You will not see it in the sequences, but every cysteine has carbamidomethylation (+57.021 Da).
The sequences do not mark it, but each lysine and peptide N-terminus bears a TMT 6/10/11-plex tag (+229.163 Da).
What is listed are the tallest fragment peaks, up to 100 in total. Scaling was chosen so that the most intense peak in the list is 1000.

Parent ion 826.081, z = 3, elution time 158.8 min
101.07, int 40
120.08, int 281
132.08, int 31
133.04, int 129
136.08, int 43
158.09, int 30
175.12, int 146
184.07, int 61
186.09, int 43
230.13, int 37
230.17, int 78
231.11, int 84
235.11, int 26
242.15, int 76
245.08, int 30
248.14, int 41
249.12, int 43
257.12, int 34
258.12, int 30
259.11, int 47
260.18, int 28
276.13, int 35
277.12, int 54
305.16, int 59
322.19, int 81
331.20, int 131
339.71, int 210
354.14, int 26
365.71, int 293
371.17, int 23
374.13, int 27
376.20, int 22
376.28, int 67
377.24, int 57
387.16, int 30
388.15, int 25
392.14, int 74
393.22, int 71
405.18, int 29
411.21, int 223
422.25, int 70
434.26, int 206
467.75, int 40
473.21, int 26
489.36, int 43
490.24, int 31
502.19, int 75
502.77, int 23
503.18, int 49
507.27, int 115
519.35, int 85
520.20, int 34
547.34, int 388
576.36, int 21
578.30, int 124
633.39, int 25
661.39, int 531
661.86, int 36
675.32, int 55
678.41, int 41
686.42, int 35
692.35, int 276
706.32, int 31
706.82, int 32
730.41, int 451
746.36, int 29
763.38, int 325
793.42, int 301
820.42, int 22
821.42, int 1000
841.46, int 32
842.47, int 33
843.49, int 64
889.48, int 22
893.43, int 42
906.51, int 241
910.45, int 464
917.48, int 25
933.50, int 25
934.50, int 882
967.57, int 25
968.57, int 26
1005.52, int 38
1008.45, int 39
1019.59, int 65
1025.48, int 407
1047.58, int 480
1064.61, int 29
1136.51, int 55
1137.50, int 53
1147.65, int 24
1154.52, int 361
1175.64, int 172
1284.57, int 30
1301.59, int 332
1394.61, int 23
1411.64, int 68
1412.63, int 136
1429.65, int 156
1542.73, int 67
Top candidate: FGINCLIQFEDFANANAFR [near certain]
Bond coverage: 18 of 18 | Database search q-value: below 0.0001 | Precursor neutral mass: 2475.221 Da
Peak labels: b5 821.42, b6 934.50, b4 661.39, b7 1047.58, y8 910.45, y9 1025.48, b3 547.34, y10 1154.52, y11 1301.59, y7 763.38, a5 793.42, immonium F 120.08, y6 692.35, a6 906.51, b2 434.26, b8 1175.64, y12 1429.65, y1 175.12, y12-NH3 1412.63, immonium C(cam) 133.04, y5 578.30, y4 507.27, a3 519.35, y2 322.19, whole tag 230.17, int IQ 242.15, int FED 392.14, y3 393.22, y12-H2O 1411.64, y13 1542.73, a7 1019.59, y2-NH3 305.16, b1 377.24, y6-NH3 675.32, y10-H2O 1136.51, int FE 277.12, y10-NH3 1137.50, int FE-H2O 259.11, int FE-CO 249.12, int AN 186.09, y8-NH3 893.43, int QF-CO 248.14, immonium Q 101.07, y9-NH3 1008.45, int QF 276.13, int ANA 257.12, int QFED 520.20, y12-H2O 2+ isotope 706.82, y4-NH3 490.24, y12-H2O 2+ 706.32, y11-NH3 1284.57, y1-NH3 158.09, int ED 245.08, int QFE-H2O 387.16, y7-NH3 746.36, int QFE 405.18, int FED-H2O 374.13, b6-NH3 917.48, a4 633.39, a8 1147.65, int ANAN 371.17, y3-NH3 376.20

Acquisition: Taxon: Felis catus. Experimental condition: material: kidney medulla. Protease: trypsin. Instrument of acquisition: Orbitrap Fusion Lumos.